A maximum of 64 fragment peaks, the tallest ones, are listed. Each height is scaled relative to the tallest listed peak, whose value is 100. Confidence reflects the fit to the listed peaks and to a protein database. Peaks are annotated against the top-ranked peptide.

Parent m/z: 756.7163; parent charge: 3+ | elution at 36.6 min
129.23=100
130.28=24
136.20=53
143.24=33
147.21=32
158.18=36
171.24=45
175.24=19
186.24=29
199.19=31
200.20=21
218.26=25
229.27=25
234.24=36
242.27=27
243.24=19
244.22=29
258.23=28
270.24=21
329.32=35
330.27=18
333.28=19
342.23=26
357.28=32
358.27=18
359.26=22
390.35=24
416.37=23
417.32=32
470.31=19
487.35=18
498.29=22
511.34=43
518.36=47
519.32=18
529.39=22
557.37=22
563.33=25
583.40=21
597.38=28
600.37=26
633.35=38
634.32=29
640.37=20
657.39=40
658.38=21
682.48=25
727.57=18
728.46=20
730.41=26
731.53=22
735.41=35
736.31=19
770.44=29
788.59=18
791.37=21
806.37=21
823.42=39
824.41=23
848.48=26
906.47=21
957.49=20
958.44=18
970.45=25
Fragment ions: 129.23: y1-H2O, 143.24: a2, 147.21: y1, 171.24: b2, 218.26: y2, 329.32: b6++, 417.32: y4, 511.34: b5-H2O, 518.36: y5, 519.32: y5 M+1, 529.39: b5, 633.35: y6, 640.37: b6-NH3, 657.39: b6, 658.38: b6 M+1, 770.44: b7, 806.37: y7-NH3 or y14++, 823.42: y7, 824.41: y7 M+1, 970.45: y8
ID: GIKTEQLQLDTAM[Oxidation]W[Trp->Kynurenin]DTAQAK - strong, 90%
Elemental formula: C96H158N26O35S
Precursor mass error: +7.4 ppm
Explained intensity: 39%
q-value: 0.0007
Protein: D-galactose/methyl-galactoside binding periplasmic protein MglB (mglB, P0AEE5)
Protein positions: 193-212
Precursor neutral mass: 2267.127 Da

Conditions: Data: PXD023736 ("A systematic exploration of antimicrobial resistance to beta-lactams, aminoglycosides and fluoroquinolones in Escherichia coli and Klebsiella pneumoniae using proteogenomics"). Derived from Escherichia coli. Recorded for this sample: material: cell pellet; medium: Mueller-Hinton II broth; time: overnight culture. Cleavage enzyme: trypsin. The peptide ions were fragmented by HCD; the mass spectrometer was Orbitrap Fusion Lumos. Expect fragment mass errors of up to 0.5 m/z.